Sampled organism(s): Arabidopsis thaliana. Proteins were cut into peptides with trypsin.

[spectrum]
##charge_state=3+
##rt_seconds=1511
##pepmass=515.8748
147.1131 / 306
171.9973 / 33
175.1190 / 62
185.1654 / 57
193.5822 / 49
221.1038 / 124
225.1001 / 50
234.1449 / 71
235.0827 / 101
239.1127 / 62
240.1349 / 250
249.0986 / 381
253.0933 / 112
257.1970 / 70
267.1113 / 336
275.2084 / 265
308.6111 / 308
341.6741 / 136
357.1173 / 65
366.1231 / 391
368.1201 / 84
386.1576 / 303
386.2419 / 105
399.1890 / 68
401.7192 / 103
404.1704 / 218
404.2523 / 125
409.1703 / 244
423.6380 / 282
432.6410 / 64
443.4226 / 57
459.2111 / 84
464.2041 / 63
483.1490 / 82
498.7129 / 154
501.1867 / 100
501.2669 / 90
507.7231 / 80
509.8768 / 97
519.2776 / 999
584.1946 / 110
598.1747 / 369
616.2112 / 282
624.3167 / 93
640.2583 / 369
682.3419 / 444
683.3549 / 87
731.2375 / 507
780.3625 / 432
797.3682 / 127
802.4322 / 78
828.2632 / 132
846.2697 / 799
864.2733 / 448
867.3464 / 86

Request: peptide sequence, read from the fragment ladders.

Precursor record: m/z 515.8748 | charge 3+ | neutral mass 1544.603 Da.

Starting from water plus a proton (19.018), the y series reads from the C-terminus:
y1 147.1131: +128.0953 = K
y2 275.2084: +128.0953 = K
y3 404.2523: +129.0439 = E
y4 519.2776: +115.0253 = D
y5 682.3419: +163.0643 = Y
y6 797.3682: +115.0263 = D
MH+ minus the last y ion: 748.24 = a stretch of undetermined residues

b series, N-terminal end first, starting from the mass of a proton (1.007):
b2 267.1113: +266.1040 = possibly E + H
b3 404.1704: +137.0591 = H
b ion 864.2733: +460.1029 = a stretch of undetermined residues

The complement of y 797.3682 lies 345.08 from b 404.1704: a stretch of undetermined residues

What the steps support is [266.1040 Da]H[345.08 Da]DYDEKK; they leave the rest open.

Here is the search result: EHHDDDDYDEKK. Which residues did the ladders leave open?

Gap 266.1040 -> EH (266.102)
Gap 345.08 -> DDD (345.081)
Calculated mass 1544.602 Da; observed 1544.603 Da.

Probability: 99%
Peaks accounted for: 147.1131 y1, 275.2084 y2, 404.2523 y3, 519.2776 y4, 682.3419 y5, 341.6741 y5++, 797.3682 y6, 399.1890 y6++, 640.2583 y10++, 267.1113 b2, 404.1704 b3, 864.2733 b7, 432.6410 b7++, 257.1970 y2-H2O, 386.2419 y3-H2O, 501.2669 y4-H2O, 249.0986 b2-H2O, 386.1576 b3-H2O, 193.5822 b3-H2O++, 501.1867 b4-H2O, 616.2112 b5-H2O, 308.6111 b5-H2O++, 731.2375 b6-H2O, 366.1231 b6-H2O++, 846.2697 b7-H2O, 423.6380 b7-H2O++, 239.1127 a2, 509.8768 precursor-H2O+++, 225.1001 internal HD-CO, 253.0933 internal HD, 368.1201 internal HDD, 483.1490 internal HDDD